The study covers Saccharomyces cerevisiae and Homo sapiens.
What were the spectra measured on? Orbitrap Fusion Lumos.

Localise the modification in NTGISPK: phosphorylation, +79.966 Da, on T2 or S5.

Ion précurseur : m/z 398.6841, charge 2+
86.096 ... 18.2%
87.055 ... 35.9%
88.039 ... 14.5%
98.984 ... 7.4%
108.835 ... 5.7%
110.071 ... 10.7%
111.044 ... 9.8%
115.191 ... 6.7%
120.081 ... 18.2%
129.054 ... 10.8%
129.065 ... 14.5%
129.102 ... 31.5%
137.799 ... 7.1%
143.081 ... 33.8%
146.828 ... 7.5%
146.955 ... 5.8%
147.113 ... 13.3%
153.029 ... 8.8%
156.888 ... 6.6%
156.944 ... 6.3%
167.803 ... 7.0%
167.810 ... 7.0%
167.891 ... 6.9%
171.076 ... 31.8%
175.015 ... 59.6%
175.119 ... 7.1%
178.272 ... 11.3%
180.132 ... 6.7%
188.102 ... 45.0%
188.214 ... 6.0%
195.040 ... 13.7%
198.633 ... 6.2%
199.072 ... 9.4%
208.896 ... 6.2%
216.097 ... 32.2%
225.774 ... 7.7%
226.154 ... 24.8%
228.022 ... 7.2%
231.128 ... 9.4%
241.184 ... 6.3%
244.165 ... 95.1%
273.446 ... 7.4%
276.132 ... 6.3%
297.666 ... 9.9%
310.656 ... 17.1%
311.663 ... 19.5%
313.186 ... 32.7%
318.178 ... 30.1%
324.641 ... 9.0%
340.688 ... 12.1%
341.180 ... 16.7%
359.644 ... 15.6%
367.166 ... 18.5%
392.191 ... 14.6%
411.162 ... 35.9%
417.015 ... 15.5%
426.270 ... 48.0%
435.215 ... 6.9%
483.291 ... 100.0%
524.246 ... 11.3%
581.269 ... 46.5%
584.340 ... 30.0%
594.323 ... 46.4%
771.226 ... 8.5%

Site: S5. Peptide: NTGIS(+79.97)PK. Supporting ion data: b2 at 216.097, y3 at 411.162 and y5 at 581.269. Fit: S5, not T2.

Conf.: 0.99
Explained peaks: {"147.113": "y1", "244.165": "y2", "411.162": "y3", "524.246": "y4", "581.269": "y5", "216.097": "b2", "129.102": "y1-H2O", "226.154": "y2-H2O", "313.186": "y3-H3PO4", "426.270": "y4-H3PO4", "483.291": "y5-H3PO4", "584.340": "y6-H3PO4", "199.072": "b2-NH3", "87.055": "a1", "188.102": "a2", "86.096": "imm. L/I"}